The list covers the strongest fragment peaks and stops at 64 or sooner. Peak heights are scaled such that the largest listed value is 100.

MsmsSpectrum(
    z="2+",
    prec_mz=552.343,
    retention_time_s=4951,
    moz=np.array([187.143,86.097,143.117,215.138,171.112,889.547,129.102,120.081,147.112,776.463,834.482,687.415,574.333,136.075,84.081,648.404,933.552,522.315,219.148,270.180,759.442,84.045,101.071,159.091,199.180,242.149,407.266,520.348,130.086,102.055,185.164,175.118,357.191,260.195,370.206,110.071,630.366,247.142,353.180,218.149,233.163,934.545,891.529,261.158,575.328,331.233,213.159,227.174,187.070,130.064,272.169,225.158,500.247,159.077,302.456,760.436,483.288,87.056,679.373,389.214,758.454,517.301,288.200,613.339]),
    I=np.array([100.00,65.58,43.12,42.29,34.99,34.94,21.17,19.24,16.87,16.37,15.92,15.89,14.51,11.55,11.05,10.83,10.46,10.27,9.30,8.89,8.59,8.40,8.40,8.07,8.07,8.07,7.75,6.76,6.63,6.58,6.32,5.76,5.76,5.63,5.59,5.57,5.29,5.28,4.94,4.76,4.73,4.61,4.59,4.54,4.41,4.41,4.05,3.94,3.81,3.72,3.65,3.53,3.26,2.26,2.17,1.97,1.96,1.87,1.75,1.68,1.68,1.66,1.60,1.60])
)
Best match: TLLQQLFLK
Probability: 0.99
Modified residues: none
Theoretical neutral mass: 1102.6750 Da
Share of listed intensity explained: 60%
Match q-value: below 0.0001
Residues whose order the peaks leave open: T1-L2
Annotated peaks: a2 (187.143) | immonium L/I (86.097) | b2 (215.138) | y7 (889.547) | y1-18 (129.102) | immonium F (120.081) | y1 (147.112) | y6 (776.463) | immonium K-17 (84.081) | y5 (648.404) | y6-17 (759.442) | immonium Q-17 (84.045) | immonium Q (101.071) | internal LL-28 (199.180) | internal LQ (242.149) | y3 (407.266) | y4 (520.348) | y1-17 (130.086) | y2 (260.195) | internal LQQ (370.206) | internal LF-28 (233.163) | internal LF (261.158) | internal LL (227.174) | internal LLQQ (483.288) | internal QLF (389.214)

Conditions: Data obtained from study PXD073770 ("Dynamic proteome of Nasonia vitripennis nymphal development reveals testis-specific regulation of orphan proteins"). Taxon: Nasonia vitripennis. Digestion was done with trypsin. The mass spectrometer was Q Exactive HF.